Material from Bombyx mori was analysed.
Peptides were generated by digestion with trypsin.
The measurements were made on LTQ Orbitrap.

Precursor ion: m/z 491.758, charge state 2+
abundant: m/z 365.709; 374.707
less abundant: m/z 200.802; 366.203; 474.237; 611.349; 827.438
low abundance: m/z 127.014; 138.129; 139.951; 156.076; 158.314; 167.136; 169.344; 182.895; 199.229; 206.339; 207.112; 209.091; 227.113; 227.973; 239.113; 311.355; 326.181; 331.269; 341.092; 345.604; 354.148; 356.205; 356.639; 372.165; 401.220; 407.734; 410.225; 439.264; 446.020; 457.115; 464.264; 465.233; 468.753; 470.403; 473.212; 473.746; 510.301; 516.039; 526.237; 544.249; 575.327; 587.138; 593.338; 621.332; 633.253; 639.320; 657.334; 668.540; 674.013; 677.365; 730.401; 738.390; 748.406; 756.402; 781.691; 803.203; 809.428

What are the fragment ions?
156.076 -> y1, 207.112 -> a2, 227.113 -> y2, 239.113 -> internal HT, 326.181 -> y3, 372.165 -> b3, 374.707 -> y7++, 401.220 -> y8-H2O++, 410.225 -> y8++, 439.264 -> y4, 473.212 -> b4, 510.301 -> y5, 526.237 -> b5-H2O, 544.249 -> b5, 593.338 -> y6-H2O, 611.349 -> y6, 639.320 -> b6-H2O, 657.334 -> b6, 730.401 -> y7-H2O, 738.390 -> b7-H2O, 748.406 -> y7, 756.402 -> b7, 809.428 -> b8-H2O, 827.438 -> b8

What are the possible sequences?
{"YAHTAIVAH": "99%"}

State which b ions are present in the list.
b3, b4, b5, b6, b7 and b8.